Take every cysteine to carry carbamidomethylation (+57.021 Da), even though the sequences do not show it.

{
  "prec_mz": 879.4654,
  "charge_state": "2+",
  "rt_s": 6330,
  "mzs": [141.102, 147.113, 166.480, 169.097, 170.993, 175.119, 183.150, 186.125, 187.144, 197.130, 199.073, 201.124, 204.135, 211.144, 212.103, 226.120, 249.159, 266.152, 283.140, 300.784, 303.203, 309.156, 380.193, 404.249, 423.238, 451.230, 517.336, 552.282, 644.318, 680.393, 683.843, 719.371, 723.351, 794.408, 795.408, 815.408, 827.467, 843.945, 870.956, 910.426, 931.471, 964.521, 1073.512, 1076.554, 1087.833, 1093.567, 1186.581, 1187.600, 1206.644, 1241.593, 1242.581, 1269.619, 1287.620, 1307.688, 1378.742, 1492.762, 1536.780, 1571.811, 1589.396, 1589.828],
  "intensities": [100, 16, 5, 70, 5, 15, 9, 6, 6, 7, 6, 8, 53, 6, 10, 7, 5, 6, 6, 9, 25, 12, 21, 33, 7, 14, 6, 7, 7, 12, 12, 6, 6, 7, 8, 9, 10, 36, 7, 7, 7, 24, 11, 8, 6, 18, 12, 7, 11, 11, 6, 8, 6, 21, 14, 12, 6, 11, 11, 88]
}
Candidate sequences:
- APPNATLEHFYLTVGK, confident
Precursor mass error: +0.8 ppm; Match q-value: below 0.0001
Annotated peaks: {"a2": 141.102, "y1": 147.113, "b2": 169.097, "y2-H2O": 186.125, "internal TV": 201.124, "y2": 204.135, "internal PN": 212.103, "b3": 266.152, "internal PNA": 283.140, "y3": 303.203, "internal PPN": 309.156, "b4": 380.193, "y4": 404.249, "a5": 423.238, "b5": 451.230, "y5": 517.336, "b6": 552.282, "y6": 680.393, "b13-H2O++": 719.371, "b8": 794.408, "y14++": 795.408, "y7": 827.467, "y15++": 843.945, "precursor-NH3++": 870.956, "b9": 931.471, "y8": 964.521, "y9-NH3": 1076.554, "y9": 1093.567, "y10": 1206.644, "b11": 1241.593, "y11": 1307.688, "y12": 1378.742, "y13": 1492.762, "b14-H2O": 1536.780, "y14-H2O": 1571.811, "y14": 1589.828}

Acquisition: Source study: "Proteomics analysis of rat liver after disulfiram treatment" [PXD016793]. Species of origin: Rattus norvegicus. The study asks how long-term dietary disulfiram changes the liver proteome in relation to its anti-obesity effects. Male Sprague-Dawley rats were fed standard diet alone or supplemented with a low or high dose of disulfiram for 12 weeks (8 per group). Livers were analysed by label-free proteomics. The sample: strain: Sprague-Dawley; material: liver; treatment: disulfiram; dose: 100 mg/kg body weight; medium: standard diet; time: 12 weeks. The proteins had been digested by trypsin. Which instrument and fragmentation? Q Exactive and HCD.